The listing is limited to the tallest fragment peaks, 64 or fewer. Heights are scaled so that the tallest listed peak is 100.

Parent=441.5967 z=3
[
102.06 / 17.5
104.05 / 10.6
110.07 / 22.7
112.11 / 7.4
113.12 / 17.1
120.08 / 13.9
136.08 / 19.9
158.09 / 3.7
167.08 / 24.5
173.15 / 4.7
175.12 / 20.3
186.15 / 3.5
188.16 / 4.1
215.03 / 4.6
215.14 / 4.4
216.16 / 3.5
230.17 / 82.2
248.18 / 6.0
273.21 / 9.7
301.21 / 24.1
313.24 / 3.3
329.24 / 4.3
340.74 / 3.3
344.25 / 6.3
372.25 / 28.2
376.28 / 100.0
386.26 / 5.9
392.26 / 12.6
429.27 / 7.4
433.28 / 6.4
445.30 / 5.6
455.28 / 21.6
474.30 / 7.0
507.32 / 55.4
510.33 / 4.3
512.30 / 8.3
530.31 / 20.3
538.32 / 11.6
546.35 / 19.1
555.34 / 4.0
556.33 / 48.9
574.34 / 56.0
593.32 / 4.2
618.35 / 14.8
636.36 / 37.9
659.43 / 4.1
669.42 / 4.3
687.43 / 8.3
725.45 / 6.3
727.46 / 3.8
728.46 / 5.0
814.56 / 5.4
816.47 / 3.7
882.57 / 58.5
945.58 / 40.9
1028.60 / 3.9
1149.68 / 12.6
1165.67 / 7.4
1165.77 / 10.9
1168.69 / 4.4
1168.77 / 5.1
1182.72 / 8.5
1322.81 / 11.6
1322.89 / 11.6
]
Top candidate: [+229.1629]-AATTIEMK[+229.1629]
Certainty: confident
Modifications: a TMT 6/10/11-plex tag on the N-terminus and a TMT 6/10/11-plex tag on K8; Formula: C52[13C]8H105N11[15N]2O17S; Intensity explained: 55%; Backbone bonds with an ion: 6 of 7; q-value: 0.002; From protein: Peptidylprolyl isomerase domain and WD repeat-containing protein 1 (PPWD1, Q96BP3); Organism: Homo sapiens; Measured neutral mass: 1321.768 Da; Stretches of unproven order: none
Peaks accounted for: 102.06 imm E; 104.05 imm M; 215.14 internal TI; 230.17 intact tag; 273.21 a1; 301.21 b1; 344.25 a2; 372.25 b2; 376.28 y1; 445.30 a3; 455.28 b3-H2O; 507.32 y2; 546.35 a4; 556.33 b4-H2O; 574.34 b4; 618.35 y3-H2O; 636.36 y3; 659.43 a5; 669.42 b5-H2O; 687.43 b5; 816.47 b6

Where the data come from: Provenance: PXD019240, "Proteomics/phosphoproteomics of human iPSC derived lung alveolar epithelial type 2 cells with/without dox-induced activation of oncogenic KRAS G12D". The analysed material came from Homo sapiens. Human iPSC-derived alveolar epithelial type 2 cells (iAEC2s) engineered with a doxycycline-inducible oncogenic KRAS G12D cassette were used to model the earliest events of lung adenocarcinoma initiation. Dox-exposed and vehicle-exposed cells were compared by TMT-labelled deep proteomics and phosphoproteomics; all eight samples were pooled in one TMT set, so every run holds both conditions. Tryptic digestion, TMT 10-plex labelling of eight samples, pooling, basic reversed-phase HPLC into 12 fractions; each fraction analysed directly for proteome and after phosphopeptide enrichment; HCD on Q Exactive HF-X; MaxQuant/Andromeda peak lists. Experimental condition: strain: iPSC line with NKX2-1 GFP and SFTPC tdTomato reporters; material: iPSC-derived alveolar epithelial type 2 cells; genotype: doxycycline-inducible KRAS G12D in AAVS1; extract: whole proteome; tmt mix: doxycycline vs vehicle. The protease here was trypsin. Instrument for these spectra: Q Exactive HF-X. Fragment peaks have been charge-reduced to 1+ wherever their charge could be determined.